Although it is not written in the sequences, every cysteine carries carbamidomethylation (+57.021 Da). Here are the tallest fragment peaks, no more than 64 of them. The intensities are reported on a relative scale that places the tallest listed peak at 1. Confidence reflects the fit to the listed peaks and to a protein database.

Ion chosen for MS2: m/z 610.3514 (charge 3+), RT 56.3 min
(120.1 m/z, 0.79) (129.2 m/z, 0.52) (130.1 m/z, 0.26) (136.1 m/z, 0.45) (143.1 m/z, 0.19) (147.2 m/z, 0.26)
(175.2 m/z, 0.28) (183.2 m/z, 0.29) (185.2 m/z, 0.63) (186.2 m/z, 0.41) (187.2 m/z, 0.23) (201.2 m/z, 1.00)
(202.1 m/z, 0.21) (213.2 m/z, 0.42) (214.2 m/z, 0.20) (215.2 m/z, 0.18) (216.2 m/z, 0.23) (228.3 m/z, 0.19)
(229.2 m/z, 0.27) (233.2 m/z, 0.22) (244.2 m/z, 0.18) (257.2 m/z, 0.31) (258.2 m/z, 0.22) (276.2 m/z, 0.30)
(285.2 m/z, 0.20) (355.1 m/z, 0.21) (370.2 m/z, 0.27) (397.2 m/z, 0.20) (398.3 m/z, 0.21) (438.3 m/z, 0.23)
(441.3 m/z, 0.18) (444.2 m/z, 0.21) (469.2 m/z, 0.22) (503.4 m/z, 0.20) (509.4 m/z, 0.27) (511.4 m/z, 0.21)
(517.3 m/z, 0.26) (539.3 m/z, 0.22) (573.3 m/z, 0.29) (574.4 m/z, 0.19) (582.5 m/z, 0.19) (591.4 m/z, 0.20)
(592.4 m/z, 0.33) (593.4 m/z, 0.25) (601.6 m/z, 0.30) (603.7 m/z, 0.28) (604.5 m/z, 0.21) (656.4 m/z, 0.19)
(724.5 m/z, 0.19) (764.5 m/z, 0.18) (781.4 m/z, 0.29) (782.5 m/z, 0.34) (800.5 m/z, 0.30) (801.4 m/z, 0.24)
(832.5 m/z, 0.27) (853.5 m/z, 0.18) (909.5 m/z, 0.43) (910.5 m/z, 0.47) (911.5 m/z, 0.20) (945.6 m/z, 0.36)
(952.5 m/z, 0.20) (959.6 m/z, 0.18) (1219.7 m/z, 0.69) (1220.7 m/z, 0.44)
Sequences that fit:
1) VLLGAGVPGIENVANLHR (prob. 90%)
Mods: none; Molecular formula: C81H137N25O23; Precursor mass error: +0.2 ppm; Cleavages seen: 6 of 17; Protein match: Cyclase (A0A913XFQ1); Position in protein: 207-224; Protein's organism: Exaiptasia diaphana; Residues whose order the peaks leave open: V1-L2, L3-G6, V7-G9, E11-A14, N15-H17
Annotated peaks:
mz,ion
175.2,y1
185.2,a2
213.2,b2
511.4,b6
539.3,y4
582.5,a7
592.4,y5-H2O or b7-H2O
601.6,b13-H2O²⁺ or y11-H2O²⁺
764.5,b9
952.5,y8
1219.7,y11 or b13

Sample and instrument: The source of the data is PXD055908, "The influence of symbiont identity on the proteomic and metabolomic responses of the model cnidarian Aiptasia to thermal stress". This one is from Exaiptasia diaphana. Sample conditions: material: host tissue fraction (symbionts removed). Digestion: trypsin. Fragment spectra were generated by HCD and measured on Orbitrap Fusion Lumos. Expect fragment mass errors of up to 0.5 m/z.